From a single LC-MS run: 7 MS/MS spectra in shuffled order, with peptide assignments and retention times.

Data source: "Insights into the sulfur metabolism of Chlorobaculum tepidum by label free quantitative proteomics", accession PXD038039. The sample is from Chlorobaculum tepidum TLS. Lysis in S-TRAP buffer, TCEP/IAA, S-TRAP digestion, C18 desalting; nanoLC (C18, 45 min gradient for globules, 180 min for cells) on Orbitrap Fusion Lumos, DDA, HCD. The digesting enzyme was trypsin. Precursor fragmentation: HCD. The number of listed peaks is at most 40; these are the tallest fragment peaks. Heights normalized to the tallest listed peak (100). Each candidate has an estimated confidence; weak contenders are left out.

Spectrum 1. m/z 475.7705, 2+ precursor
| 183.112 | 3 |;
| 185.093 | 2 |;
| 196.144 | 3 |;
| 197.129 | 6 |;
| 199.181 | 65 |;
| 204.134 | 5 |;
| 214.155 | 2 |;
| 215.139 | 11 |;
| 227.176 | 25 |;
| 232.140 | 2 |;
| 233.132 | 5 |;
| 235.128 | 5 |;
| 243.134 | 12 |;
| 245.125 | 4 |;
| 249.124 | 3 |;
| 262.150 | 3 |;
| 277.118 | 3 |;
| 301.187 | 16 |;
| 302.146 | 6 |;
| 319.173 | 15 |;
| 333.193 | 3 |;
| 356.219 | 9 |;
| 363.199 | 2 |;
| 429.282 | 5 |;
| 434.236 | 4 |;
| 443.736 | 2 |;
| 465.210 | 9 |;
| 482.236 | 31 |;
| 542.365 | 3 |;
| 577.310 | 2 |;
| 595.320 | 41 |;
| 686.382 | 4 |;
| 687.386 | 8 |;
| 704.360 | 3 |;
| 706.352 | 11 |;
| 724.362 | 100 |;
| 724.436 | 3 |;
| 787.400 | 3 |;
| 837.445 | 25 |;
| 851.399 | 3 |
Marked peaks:
262.150,y(2)
319.173,y(3)
482.236,y(4)
595.320,y(5)
724.362,y(6)
837.445,y(7)
227.176,b(2)
356.219,b(3)
245.125,y(2)-NH3
302.146,y(3)-NH3
465.210,y(4)-NH3
577.310,y(5)-H2O
706.352,y(6)-H2O
199.181,a(2)
215.139,int(LE-CO)
243.134,int(LE)
Suggested sequence: LLELYGSR - 0.99
RT (min): 94.5

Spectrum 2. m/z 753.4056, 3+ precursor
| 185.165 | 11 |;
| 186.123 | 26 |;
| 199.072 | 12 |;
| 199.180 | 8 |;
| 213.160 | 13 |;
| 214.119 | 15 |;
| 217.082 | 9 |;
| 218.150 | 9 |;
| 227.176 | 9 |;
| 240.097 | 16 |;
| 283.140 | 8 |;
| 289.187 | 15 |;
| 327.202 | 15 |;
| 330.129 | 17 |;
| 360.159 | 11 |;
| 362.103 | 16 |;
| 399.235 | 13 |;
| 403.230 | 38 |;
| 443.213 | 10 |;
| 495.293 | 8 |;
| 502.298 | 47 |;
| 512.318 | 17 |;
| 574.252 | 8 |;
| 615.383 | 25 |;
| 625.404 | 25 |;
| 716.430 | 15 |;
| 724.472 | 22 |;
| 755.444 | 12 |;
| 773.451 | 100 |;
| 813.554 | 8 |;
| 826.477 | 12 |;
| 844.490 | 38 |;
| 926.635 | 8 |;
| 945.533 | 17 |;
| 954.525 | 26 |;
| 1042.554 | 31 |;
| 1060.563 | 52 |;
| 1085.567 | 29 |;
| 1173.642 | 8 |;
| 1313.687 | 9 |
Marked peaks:
218.150,y(2)
289.187,y(3)
403.230,y(4)
502.298,y(5)
615.383,y(6)
716.430,y(7)
773.451,y(8)
844.490,y(9)
945.533,y(10)
1060.563,y(11)
1173.642,y(12)
186.123,b(2)
399.235,b(4)
512.318,b(5)
625.404,b(6)
724.472,b(7)
954.525,b(9)
1085.567,b(10)
1313.687,b(12)
755.444,y(8)-H2O
826.477,y(9)-H2O
1042.554,y(11)-H2O
283.140,b(3)-NH3
495.293,b(5)-NH3
185.165,int(VL-CO)
199.072,int(DT-H2O)
199.180,int(LL-CO)
213.160,int(VL)
214.119,int(NV)
217.082,int(DT)
227.176,int(LL)
327.202,int(NVL)
330.129,int(VDD)
360.159,int(DMI)
362.103,int(DDM)
443.213,int(LVDD)
Suggested sequence: GKNVLLVDDMIDTAGTIVNAAK - 0.99
RT (min): 177.6

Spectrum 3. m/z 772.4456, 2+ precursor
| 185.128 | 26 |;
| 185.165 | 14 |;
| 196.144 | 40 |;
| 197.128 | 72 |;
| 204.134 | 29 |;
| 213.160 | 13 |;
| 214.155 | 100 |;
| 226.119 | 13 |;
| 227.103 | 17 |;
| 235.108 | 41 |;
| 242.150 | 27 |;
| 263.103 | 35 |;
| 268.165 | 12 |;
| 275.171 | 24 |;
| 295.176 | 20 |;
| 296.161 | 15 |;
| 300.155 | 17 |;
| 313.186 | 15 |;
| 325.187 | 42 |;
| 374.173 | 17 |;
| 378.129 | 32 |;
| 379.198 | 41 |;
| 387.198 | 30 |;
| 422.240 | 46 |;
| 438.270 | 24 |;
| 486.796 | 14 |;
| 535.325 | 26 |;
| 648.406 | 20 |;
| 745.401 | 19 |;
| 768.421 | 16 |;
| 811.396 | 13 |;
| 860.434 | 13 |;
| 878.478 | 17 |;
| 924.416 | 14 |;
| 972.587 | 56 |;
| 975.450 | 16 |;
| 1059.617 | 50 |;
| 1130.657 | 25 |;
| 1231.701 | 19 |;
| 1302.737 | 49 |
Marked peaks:
204.134,y(2)
275.171,y(3)
422.240,y(4)
535.325,y(5)
648.406,y(6)
438.270,y(8)^2
972.587,y(9)
486.796,y(9)^2
1059.617,y(10)
1130.657,y(11)
1231.701,y(12)
1302.737,y(13)
242.150,b(2)
313.186,b(3)
768.421,b(8)
295.176,b(3)-H2O
296.161,b(3)-NH3
878.478,b(9)-H2O
214.155,a(2)
185.128,int(IA)
197.128,int(PV)
325.187,int(PVQ)
Suggested sequence: QIATASPVQIIFAGK - 0.99
RT (min): 148.9

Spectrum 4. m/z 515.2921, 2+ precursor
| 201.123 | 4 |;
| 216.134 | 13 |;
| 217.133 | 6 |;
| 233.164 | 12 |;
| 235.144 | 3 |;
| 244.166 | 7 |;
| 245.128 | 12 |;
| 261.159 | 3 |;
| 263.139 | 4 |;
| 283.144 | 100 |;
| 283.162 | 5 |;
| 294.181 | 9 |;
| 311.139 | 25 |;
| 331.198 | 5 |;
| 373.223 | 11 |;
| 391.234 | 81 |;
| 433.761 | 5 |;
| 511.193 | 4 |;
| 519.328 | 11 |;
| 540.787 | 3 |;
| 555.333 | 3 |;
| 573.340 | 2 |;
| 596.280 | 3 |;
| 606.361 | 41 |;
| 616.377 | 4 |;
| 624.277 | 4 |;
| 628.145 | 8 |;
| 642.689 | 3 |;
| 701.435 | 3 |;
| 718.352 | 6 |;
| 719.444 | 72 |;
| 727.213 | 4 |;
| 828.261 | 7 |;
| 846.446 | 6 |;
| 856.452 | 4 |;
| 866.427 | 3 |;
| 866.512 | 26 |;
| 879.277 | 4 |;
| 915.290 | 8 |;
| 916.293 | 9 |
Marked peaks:
294.181,y(2)
391.234,y(3)
519.328,y(4)
606.361,y(5)
719.444,y(6)
866.512,y(7)
433.761,y(7)^2
311.139,b(2)
373.223,y(3)-H2O
701.435,y(6)-H2O
283.144,a(2)
201.123,int(IS)
216.134,int(SK)
217.133,int(PF-CO)
233.164,int(FI-CO)
245.128,int(PF)
261.159,int(FI)
Suggested sequence: YFISKPFK - 0.99
RT (min): 91.3

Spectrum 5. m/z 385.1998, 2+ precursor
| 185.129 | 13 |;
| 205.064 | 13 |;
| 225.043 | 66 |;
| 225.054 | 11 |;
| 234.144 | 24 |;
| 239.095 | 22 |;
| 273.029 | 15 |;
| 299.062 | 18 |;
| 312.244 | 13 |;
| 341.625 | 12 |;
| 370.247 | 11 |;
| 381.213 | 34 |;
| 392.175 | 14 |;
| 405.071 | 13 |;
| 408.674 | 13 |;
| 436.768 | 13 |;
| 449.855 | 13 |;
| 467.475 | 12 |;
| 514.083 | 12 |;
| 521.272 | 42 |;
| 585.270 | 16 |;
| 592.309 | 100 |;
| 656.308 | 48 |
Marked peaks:
234.144,y(2)
381.213,y(3)
585.270,y(5)
656.308,y(6)
185.129,b(2)
521.272,y(5)-CH4SO
592.309,y(6)-CH4SO
Suggested sequence: IAGM[Oxidation]FSK - 0.99
RT (min): 45.7

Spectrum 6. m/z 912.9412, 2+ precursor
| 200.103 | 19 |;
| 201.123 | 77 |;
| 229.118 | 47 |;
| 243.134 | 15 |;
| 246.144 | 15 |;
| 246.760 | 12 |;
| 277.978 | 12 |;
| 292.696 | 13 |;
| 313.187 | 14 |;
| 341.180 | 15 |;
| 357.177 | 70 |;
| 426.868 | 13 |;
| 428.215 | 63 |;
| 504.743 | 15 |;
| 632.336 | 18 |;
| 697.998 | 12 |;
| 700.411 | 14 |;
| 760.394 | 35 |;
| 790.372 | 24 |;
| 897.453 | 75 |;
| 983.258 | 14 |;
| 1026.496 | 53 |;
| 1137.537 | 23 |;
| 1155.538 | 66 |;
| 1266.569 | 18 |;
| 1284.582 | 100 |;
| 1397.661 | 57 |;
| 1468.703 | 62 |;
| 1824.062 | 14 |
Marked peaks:
632.336,y(5)
760.394,y(6)
897.453,y(7)
1026.496,y(8)
1155.538,y(9)
1284.582,y(10)
1397.661,y(11)
1468.703,y(12)
229.118,b(2)
357.177,b(3)
428.215,b(4)
504.743,y(8)-H2O^2
1137.537,y(9)-H2O
1266.569,y(10)-H2O
790.372,y(13)-NH3^2
201.123,a(2)
200.103,int(QA)
243.134,int(LE)
313.187,int(LQA)
Suggested sequence: DLQALEEEHQQSIER - 0.99
RT (min): 81.8

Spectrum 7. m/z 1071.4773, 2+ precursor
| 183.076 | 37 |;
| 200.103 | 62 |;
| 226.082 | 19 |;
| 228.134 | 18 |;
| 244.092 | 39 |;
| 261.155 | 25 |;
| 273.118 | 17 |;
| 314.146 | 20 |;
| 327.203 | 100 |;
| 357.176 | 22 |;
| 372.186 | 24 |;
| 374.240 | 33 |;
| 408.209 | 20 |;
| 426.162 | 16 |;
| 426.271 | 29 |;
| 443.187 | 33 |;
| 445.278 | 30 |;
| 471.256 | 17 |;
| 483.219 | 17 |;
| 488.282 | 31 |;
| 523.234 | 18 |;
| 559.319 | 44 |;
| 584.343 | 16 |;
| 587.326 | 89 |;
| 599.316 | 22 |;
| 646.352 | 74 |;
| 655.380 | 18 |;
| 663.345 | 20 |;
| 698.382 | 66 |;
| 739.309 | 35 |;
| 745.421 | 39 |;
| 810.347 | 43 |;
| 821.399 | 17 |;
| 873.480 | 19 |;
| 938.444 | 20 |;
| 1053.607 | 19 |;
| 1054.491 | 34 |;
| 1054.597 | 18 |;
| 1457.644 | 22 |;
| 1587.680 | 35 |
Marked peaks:
408.209,y(4)
523.234,y(5)
739.309,y(7)
810.347,y(8)
938.444,y(9)
1457.644,y(13)
200.103,b(2)
314.146,b(3)
443.187,b(4)
183.076,b(2)-NH3
426.162,b(4)-NH3
357.176,int(NEI)
Suggested sequence: AQNEIEEEFNKATDDSSSK - 0.99
RT (min): 90.6